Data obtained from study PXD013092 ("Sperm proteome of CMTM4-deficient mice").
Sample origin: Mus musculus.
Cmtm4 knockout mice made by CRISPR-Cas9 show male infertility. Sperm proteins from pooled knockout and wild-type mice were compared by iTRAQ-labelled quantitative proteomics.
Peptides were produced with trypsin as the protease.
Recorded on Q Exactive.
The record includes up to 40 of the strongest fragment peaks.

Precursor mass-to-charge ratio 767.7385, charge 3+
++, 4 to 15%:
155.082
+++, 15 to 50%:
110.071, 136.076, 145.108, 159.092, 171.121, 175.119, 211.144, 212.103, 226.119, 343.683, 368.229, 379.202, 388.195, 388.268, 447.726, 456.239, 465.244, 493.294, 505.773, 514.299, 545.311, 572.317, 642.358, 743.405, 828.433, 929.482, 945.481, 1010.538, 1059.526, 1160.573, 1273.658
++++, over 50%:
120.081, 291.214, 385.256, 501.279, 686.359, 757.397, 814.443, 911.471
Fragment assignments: y1 +R = 175.119, y3 +PL = 385.256, y4 +E = 514.299, y5 +Q = 642.358, y6 +T = 743.405, y7 +A = 814.443, y8 +M = 945.481, y9 +N = 1059.526, y10 +T = 1160.573, y11 +L = 1273.658, b3 +[iTRAQ4plex]-DGA = 388.195, b4 +I = 501.279, b5 +A = 572.317, b6 +N = 686.359, b7 +A = 757.397, b8 +A = 828.433, b9 +T = 929.482, y3-NH3 = 368.229, b9-H2O = 911.471, b10-H2O = 1010.538, internal-PL = 211.144, tag ion = 145.108
Call: [iTRAQ4plex]-DGAIANAATVLTNMATQEPLR
Certainty: high
Lower-ranked matches: nothing close
Precursor mass error: +0.9 ppm
Intensity explained: 66%
Cleavages seen: 17 of 20
From protein: Armadillo repeat-containing protein 3 (Armc3, A2AU72)
Species: Mus musculus